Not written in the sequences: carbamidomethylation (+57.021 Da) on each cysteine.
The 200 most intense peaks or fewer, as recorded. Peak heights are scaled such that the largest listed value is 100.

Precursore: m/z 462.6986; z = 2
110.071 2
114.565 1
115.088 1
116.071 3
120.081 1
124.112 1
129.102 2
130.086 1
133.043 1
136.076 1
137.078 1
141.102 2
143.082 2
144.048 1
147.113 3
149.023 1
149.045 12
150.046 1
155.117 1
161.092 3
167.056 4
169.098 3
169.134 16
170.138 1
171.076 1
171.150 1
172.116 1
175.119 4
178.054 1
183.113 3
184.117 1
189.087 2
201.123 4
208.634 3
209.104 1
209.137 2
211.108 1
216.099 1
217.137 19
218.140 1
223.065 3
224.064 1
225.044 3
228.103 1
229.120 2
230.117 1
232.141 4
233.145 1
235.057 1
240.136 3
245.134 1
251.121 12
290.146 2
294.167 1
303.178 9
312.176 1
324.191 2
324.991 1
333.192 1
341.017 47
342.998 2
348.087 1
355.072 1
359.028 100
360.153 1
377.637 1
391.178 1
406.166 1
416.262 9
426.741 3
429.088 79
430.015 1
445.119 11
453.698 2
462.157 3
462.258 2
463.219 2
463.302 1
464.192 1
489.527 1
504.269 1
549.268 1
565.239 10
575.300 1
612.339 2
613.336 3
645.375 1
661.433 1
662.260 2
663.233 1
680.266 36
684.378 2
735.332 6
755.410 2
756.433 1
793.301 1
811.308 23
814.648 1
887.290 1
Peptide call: IMDTCER
Match confidence: 95%
Other possibilities: none
Modified residues: only the fixed ones
Calculated mass: 923.3841 Da
Error: -1.6 ppm
Matched intensity: 19%
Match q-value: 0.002
Source protein: DnaJ homolog subfamily A member 3, mitochondrial (DNAJA3, Q96EY1)
Residues: 232-238
Observed mass: 923.383 Da
Order not shown by the fragments: T4-E6
Peak labels:
imm. C(cam) 133.043
y1 175.119
a2 217.137
a2 isotope 218.140
b2 245.134
precursor-H2O++ 453.698
y4 565.239
y5-H2O 662.260
y5-NH3 663.233
y5 680.266
y6-H2O 793.301
y6 811.308

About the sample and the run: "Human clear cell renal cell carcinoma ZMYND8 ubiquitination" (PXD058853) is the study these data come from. Species sampled: Homo sapiens. Experimental condition: strain: HEK293T; material: cell lysate immunoprecipitate; genotype: overexpression of tagged ZMYND8, ubiquitin and SPOP. The protein sample was treated with trypsin for digestion. The instrument in this experiment was LTQ Orbitrap Elite. Charge deconvolution was applied to those fragments whose charge was readable.